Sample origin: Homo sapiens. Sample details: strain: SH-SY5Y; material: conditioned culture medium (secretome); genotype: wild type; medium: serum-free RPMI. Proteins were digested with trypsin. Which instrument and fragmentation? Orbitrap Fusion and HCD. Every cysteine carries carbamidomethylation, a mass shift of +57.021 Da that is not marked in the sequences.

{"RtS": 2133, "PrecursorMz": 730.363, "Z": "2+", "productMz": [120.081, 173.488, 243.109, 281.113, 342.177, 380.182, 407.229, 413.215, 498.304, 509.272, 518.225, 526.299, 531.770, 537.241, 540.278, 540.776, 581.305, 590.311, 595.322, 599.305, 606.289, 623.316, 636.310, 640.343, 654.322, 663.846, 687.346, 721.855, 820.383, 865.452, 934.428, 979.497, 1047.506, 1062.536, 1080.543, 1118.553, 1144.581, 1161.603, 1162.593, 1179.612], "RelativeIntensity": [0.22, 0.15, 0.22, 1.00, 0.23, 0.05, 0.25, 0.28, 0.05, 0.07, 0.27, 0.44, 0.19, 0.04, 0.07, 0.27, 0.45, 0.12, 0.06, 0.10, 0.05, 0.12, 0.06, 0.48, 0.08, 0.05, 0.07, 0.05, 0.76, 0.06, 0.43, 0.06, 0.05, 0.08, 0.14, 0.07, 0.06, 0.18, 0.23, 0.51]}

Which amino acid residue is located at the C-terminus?
D = aspartate.

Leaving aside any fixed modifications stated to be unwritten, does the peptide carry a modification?
No modifications to list.

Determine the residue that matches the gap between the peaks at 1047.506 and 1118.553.
Gap 71.047: alanine (A), residue mass 71.037.

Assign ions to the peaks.
281.113  y2 +FD
380.182  y3 +V
820.383  y7
934.428  y8 +N
1047.506  y9 +L
1118.553  y10 +A
243.109  b2 +NQ
342.177  b3 +V
413.215  b4 +A
526.299  b5 +L
640.343  b6 +N
865.452  b8 +PQ
979.497  b9 +N
1080.543  b10 +T
1179.612  b11 +V
509.272  b5-NH3
623.316  b6-NH3
1062.536  b10-H2O
1161.603  b11-H2O
1162.593  b11-NH3
498.304  a5
721.855  precursor-NH3++
540.278  int. PQNTV
687.346  int. PQNTVF
120.081  Imm-F

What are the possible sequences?
NQVALNPQNTVFD - 99%

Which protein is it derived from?
Heat shock 70 kDa protein 1A (HSPA1A, P0DMV8), residues 57 to 69.

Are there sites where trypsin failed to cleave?
It has none.